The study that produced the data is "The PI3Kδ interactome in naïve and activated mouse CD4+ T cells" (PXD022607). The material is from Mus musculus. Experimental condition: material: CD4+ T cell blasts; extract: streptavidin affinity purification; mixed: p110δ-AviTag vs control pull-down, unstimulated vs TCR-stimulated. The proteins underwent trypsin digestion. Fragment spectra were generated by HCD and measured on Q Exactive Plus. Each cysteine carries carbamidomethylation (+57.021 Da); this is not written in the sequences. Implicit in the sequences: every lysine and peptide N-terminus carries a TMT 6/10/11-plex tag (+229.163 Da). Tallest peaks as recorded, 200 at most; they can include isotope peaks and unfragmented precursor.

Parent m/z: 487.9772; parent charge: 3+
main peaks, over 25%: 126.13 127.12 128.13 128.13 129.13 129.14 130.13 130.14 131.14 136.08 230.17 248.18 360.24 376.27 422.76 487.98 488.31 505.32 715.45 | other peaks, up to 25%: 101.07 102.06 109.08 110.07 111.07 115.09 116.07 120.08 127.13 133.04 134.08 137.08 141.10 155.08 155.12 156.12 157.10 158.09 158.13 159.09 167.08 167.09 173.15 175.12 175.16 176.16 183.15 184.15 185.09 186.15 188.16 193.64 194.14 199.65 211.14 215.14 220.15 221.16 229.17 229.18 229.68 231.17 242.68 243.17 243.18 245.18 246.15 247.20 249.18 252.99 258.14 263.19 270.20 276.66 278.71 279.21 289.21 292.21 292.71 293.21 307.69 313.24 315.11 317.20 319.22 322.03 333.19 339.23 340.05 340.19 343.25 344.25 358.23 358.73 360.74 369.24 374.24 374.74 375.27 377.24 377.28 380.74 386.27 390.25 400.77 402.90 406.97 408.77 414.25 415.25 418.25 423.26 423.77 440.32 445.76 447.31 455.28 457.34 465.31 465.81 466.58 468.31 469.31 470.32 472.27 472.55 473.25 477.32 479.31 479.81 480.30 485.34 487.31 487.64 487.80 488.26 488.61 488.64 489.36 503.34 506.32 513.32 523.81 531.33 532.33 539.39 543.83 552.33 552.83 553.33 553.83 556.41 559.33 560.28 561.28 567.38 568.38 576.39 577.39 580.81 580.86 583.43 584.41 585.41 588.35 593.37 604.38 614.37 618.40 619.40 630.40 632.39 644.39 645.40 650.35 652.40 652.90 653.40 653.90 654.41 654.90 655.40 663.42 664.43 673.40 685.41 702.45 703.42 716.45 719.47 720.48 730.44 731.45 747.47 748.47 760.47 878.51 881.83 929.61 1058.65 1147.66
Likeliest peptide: RVVYPLEK (99%)
Modifications: only the fixed ones; Share of listed intensity explained: 67%; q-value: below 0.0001; Protein: H/ACA ribonucleoprotein complex subunit DKC1 (Dkc1, Q9ESX5); Neutral mass: 1460.910 Da; Stretches of unproven order: none
Ions assigned:
m/z 102.06: imm. E
m/z 126.13: reporter
m/z 127.12: reporter
m/z 127.13: reporter
m/z 128.13: reporter
m/z 128.13: reporter
m/z 129.13: reporter
m/z 129.14: reporter
m/z 130.13: reporter
m/z 130.14: reporter
m/z 131.14: reporter
m/z 136.08: imm. Y
m/z 137.08: imm. Y isotope
m/z 183.15: PL-CO internal
m/z 184.15: PL-CO internal isotope
m/z 193.64: b1 2+
m/z 194.14: b1 2+ isotope
m/z 211.14: PL internal
m/z 230.17: cleaved tag
m/z 231.17: cleaved tag isotope
m/z 243.17: b2 2+
m/z 292.71: b3 2+
m/z 293.21: b3 2+ isotope
m/z 340.19: PLE internal
m/z 358.23: y4 2+
m/z 358.73: y4 2+ isotope
m/z 374.24: b4 2+
m/z 374.74: b4 2+ isotope
m/z 376.27: y1
m/z 377.28: y1 isotope
m/z 386.27: b1
m/z 414.25: b5-NH3 2+
m/z 422.76: b5 2+
m/z 423.26: b5 2+ isotope
m/z 423.77: b5 2+ 2nd isotope
m/z 457.34: a2
m/z 468.31: b2-NH3
m/z 479.31: b6 2+
m/z 479.81: b6 2+ isotope
m/z 480.30: b6 2+ 2nd isotope
m/z 485.34: b2
m/z 487.31: y2-H2O
m/z 487.98: precursor 3+
m/z 488.31: precursor 3+ isotope
m/z 488.64: precursor 3+ 2nd isotope
m/z 505.32: y2
m/z 506.32: y2 isotope
m/z 543.83: b7 2+
m/z 556.41: a3
m/z 567.38: b3-NH3
m/z 568.38: b3-NH3 isotope
m/z 584.41: b3
m/z 585.41: b3 isotope
m/z 618.40: y3
m/z 619.40: y3 isotope
m/z 715.45: y4
m/z 716.45: y4 isotope
m/z 719.47: a4
m/z 720.48: a4 isotope
m/z 730.44: b4-NH3
m/z 731.45: b4-NH3 isotope
m/z 747.47: b4
m/z 748.47: b4 isotope
m/z 878.51: y5